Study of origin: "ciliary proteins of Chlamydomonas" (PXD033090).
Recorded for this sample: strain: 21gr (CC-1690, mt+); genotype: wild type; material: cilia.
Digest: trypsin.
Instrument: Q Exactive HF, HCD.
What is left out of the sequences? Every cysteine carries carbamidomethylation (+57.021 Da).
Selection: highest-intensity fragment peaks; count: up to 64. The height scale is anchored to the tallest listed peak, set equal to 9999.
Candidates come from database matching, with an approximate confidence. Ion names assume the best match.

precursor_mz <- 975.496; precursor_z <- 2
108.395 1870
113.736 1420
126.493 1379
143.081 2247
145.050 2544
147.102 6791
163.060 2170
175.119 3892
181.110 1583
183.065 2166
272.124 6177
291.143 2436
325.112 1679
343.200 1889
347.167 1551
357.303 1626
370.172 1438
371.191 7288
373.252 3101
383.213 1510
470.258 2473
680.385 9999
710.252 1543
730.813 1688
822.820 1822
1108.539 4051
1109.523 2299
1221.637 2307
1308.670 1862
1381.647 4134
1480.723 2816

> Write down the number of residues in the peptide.
The peptide has 18 residues.

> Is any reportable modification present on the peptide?
None to report.

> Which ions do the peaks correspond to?
* 175.12 = y1 +R
* 383.21 = y3 +AH
* 680.39 = y6 +PTV
* 1108.54 = y10
* 1221.64 = y11 +L
* 1381.65 = y12 +C
* 1480.72 = y13 +V
* 143.08 = b2 +AA
* 272.12 = b3 +E
* 371.19 = b4 +V
* 470.26 = b5 +V

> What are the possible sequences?
1) AAEVVVCLGQQDPTVAHR, confident

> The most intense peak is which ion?
m/z 680.385: y6, the last 6 residues (PTVAHR), charge 1+.

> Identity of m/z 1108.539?
The peak at m/z 1108.539 is y10: the last 10 residues (GQQDPTVAHR), charge 1+.